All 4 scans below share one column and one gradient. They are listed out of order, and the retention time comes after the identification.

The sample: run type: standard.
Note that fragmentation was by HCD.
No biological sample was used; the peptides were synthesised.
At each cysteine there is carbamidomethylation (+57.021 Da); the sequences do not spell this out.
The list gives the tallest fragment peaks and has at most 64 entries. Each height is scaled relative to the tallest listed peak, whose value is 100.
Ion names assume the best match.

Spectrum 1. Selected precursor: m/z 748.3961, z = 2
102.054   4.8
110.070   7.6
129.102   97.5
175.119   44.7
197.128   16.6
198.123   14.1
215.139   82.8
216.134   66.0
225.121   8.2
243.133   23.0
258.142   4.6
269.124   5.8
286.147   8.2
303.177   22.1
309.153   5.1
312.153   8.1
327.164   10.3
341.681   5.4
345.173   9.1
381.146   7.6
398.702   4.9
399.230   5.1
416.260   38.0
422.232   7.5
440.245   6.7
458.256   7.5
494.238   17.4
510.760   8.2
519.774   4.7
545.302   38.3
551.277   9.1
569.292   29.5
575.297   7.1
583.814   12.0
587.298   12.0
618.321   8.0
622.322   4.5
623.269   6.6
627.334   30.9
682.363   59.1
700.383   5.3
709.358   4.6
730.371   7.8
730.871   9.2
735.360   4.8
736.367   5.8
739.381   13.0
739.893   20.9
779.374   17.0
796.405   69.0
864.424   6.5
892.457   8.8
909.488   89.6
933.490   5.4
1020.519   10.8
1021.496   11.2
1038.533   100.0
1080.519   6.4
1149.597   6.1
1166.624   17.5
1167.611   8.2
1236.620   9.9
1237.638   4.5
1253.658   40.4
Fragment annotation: y1 +R (175.119) | y2 +Q (303.177) | y3 +I (416.260) | y4 +E (545.302) | y5 +H (682.363) | y6 +N (796.405) | y6²⁺ (398.702) | y7 +L (909.488) | y8 +E (1038.533) | y8²⁺ (519.774) | y9 +K (1166.624) | y9²⁺ (583.814) | y10 +S (1253.658) | y10²⁺ (627.334) | b2 +EL (243.133) | b4 +SK (458.256) | b5 +E (587.298) | b6 +L (700.383) | b9 +NHE (1080.519) | y2-NH3 (286.147) | y3-NH3 (399.230) | y6-NH3 (779.374) | y7-NH3 (892.457) | y8-H2O (1020.519) | y8-NH3 (1021.496) | y8-H2O²⁺ (510.760) | y9-NH3 (1149.597) | y9-NH3²⁺ (575.297) | y10-NH3 (1236.620) | y10-H2O²⁺ (618.321) | b2-H2O (225.121) | b3-H2O (312.153) | b4-H2O (440.245) | b5-H2O (569.292) | b8-H2O (933.490) | a1 (102.054) | a2 (215.139) | parent-H2O²⁺ (739.381) | parent-NH3²⁺ (739.893) | SK-H2O internal (198.123) | SK internal (216.134) | KE internal (258.142) | SKE-H2O internal (327.164) | SKE internal (345.173) | ELNH internal (494.238) | H immonium (110.070)
ID: ELSKELNHEIQR (99%)
RT: 22.7 min

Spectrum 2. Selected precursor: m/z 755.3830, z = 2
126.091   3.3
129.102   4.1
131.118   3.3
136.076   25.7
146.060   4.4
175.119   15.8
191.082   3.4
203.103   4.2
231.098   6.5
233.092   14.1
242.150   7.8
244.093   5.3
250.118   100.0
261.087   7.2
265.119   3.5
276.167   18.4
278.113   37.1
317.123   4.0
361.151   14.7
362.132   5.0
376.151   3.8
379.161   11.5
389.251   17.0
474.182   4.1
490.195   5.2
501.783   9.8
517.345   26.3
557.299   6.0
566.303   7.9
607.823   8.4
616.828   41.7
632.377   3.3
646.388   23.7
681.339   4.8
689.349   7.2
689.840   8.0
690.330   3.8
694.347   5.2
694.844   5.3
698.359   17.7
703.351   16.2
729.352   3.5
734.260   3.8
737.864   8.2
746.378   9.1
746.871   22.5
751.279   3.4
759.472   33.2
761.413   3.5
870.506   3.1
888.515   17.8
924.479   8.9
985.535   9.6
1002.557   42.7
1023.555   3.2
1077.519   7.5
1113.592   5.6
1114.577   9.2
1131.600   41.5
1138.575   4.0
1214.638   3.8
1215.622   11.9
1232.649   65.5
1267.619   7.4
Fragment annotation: y1 +R (175.119) | y2 +T (276.167) | y3 +I (389.251) | y4 +K (517.345) | y5 +E (646.388) | y6 +L (759.472) | y7 +E (888.515) | y8 +N (1002.557) | y8²⁺ (501.783) | y9 +E (1131.600) | y9²⁺ (566.303) | y10 +T (1232.649) | y10²⁺ (616.828) | y11²⁺ +Y (698.359) | b2 +NY (278.113) | b3 +T (379.161) | y7-H2O (870.506) | y8-NH3 (985.535) | y9-H2O (1113.592) | y9-NH3 (1114.577) | y9-H2O²⁺ (557.299) | y10-H2O (1214.638) | y10-NH3 (1215.622) | y10-H2O²⁺ (607.823) | y11-H2O²⁺ (689.349) | y11-NH3²⁺ (689.840) | b2-NH3 (261.087) | b3-H2O (361.151) | b3-NH3 (362.132) | b4-H2O (490.195) | b6-NH3 (734.260) | a2 (250.118) | parent-H2O²⁺ (746.378) | parent-NH3²⁺ (746.871) | TE-CO internal (203.103) | TE internal (231.098) | EN internal (244.093) | YT internal (265.119) | TENE internal (474.182) | Y immonium (136.076)
ID: NYTENELEKITR (99%)
RT: 31.1 min

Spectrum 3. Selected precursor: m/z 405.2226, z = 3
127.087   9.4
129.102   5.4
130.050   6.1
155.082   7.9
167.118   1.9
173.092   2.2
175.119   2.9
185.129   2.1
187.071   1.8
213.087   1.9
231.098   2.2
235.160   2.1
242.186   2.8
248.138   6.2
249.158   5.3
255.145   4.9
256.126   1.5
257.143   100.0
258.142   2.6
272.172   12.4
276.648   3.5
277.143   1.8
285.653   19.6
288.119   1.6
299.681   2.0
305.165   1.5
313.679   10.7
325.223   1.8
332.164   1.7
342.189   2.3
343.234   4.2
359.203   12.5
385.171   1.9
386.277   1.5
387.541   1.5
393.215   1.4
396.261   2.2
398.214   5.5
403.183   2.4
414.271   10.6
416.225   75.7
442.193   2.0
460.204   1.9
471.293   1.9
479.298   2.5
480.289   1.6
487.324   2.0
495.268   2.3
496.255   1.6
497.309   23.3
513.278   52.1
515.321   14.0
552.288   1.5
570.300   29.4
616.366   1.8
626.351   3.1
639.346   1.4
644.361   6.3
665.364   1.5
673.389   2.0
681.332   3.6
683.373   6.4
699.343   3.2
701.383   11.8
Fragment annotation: y1 +R (175.119) | y2 +P (272.172) | y3 +S (359.203) | y4 +G (416.225) | y5 +P (513.278) | y5²⁺ (257.143) | y6 +G (570.300) | y6²⁺ (285.653) | y7 +E (699.343) | b2 +KL (242.186) | b3 +T (343.234) | b4 +A (414.271) | b5 +T (515.321) | b6 +E (644.361) | b7 +G (701.383) | y2-NH3 (255.145) | y4-H2O (398.214) | y5-H2O (495.268) | y5-NH3 (496.255) | y5-H2O²⁺ (248.138) | y6-H2O (552.288) | y6-H2O²⁺ (276.648) | y6-NH3²⁺ (277.143) | y7-H2O (681.332) | b3-H2O (325.223) | b4-H2O (396.261) | b5-H2O (497.309) | b5-H2O²⁺ (249.158) | b6-H2O (626.351) | b6-H2O²⁺ (313.679) | b7-H2O (683.373) | b7-H2O²⁺ (342.189) | a4 (386.277) | a5 (487.324) | a6 (616.366) | a7 (673.389) | GP-CO internal (127.087) | GP internal (155.082) | TA internal (173.092) | EG internal (187.071) | TE-H2O internal (213.087) | TE internal (231.098) | TEG internal (288.119) | TEGP internal (385.171) | TATE internal (403.183)
ID: KLTATEGPGSPR (99%)
RT: 15.6 min

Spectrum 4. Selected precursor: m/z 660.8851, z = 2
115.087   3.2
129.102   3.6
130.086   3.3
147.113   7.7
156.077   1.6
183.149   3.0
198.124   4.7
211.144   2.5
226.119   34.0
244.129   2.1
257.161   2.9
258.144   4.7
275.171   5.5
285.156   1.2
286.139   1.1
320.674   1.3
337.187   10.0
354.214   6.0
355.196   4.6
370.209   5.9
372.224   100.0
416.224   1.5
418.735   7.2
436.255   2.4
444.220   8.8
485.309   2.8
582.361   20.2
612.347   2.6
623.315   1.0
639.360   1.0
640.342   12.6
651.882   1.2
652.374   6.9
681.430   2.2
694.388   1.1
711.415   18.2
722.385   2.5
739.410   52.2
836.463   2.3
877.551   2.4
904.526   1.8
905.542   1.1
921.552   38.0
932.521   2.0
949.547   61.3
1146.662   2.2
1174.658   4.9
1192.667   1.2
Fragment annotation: y1 +K (147.113) | y2 +Q (275.171) | y3 +P (372.224) | y4 +L (485.309) | y5 +P (582.361) | y6 +V (681.430) | y8 +PV (877.551) | b4 (444.220) | b6 +PV (640.342) | b6²⁺ (320.674) | b7 +V (739.410) | b7²⁺ (370.209) | b8 +P (836.463) | b8²⁺ (418.735) | b9 +L (949.547) | b11 +PQ (1174.658) | y1-H2O (129.102) | y1-NH3 (130.086) | y2-H2O (257.161) | y2-NH3 (258.144) | y3-H2O (354.214) | y3-NH3 (355.196) | y11-H2O (1146.662) | b6-NH3 (623.315) | b7-NH3 (722.385) | b9-NH3 (932.521) | a4 (416.224) | a6 (612.347) | a7 (711.415) | a9 (921.552) | parent-H2O²⁺ (651.882) | parent-NH3²⁺ (652.374) | PL-CO internal (183.149) | PQ-CO internal (198.124) | PL internal (211.144) | PQ internal (226.119) | PLPQ internal (436.255)
ID: RASEPVVPLPQK (99%)
RT: 27.9 min